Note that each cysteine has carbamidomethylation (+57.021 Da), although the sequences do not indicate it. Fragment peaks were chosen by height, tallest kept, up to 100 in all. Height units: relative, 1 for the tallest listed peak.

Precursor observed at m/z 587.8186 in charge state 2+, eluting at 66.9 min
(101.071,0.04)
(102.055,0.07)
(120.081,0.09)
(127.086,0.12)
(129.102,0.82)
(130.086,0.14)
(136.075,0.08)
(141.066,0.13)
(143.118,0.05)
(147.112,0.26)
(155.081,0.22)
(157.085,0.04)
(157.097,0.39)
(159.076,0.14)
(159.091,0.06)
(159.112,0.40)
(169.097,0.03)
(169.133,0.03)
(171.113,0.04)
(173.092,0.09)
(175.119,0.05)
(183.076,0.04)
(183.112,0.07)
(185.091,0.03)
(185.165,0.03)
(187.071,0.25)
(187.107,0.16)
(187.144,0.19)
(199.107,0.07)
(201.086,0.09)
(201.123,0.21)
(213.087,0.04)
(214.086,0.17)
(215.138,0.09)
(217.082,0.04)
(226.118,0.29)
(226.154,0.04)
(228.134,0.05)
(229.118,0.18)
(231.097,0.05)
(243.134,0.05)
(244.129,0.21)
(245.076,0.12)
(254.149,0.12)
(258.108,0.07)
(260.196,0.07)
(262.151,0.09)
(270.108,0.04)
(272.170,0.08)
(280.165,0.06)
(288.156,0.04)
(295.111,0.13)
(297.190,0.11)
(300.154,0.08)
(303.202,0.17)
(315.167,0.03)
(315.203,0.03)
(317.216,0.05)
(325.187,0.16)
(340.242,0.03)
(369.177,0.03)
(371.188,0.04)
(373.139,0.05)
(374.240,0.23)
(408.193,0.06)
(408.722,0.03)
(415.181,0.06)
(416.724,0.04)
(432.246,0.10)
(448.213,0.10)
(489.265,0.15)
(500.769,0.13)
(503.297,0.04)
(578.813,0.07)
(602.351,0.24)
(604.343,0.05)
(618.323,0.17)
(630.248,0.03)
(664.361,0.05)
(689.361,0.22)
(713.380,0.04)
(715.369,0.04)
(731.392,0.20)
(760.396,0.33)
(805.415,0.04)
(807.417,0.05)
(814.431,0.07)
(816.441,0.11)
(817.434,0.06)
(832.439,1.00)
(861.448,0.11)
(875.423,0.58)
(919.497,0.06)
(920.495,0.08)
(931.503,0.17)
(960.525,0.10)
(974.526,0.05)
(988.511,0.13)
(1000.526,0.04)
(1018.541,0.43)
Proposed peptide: GVSVTELDGGLK
Certainty: 0.99
Next best: none found
Chemical formula: C50H87N13O19 | Mass error: -1.3 ppm | Intensity explained: 53% | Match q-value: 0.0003 | Measured neutral mass: 1173.623 Da | Order taken from the database: G1-V2
Peaks accounted for: immonium E = 102.055; a2 = 129.102; y1-NH3 = 130.086; GL-CO internal = 143.118; y1 = 147.112; b2 = 157.097; VS-CO internal = 159.112; VS-H2O internal = 169.097; GL internal = 171.113; VT-H2O internal = 183.112; VS internal = 187.107; VT internal = 201.123; TE-H2O internal = 213.087; EL-CO internal = 215.138; b3-H2O = 226.118; GGL internal = 228.134; LD internal = 229.118; TE internal = 231.097; EL internal = 243.134; b3 = 244.129; y2 = 260.196; SVT internal = 288.156; y3 = 317.216; b4-H2O = 325.187; y4 = 374.240; y8^2 = 416.724; y5 = 489.265; y10-H2O^2 = 500.769; p-H2O^2 = 578.813; y6 = 602.351; y7-H2O = 713.380; y7 = 731.392; y8-H2O = 814.431; y8 = 832.439; y9 = 931.503; y10-H2O = 1000.526; y10 = 1018.541
Probably co-isolated: ADIDAAWEGVK [z=2] - b2 = 187.071; b3 = 300.154; y3 = 303.202; b4 = 415.181; y4 = 432.246; y5 = 618.323; y6 = 689.361; y7 = 760.396; y8 = 875.423; y9 = 988.511

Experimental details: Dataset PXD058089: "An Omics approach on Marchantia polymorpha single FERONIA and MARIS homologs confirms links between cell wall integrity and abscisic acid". Taxonomy: Marchantia polymorpha. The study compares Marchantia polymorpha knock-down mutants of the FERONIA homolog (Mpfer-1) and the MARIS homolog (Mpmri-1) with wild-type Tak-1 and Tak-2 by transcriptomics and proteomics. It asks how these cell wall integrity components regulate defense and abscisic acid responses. Sample conditions: run type: fraction series; material: thallus with rhizoids; pooled conditions: Tak-1, Tak-2, Mpfer-1, Mpmri-1; extract: strong cation exchange fractionation; fraction: SCX fraction 5. The proteins were cleaved with trypsin. The measurements used Q Exactive Plus as the mass spectrometer and HCD for fragmentation.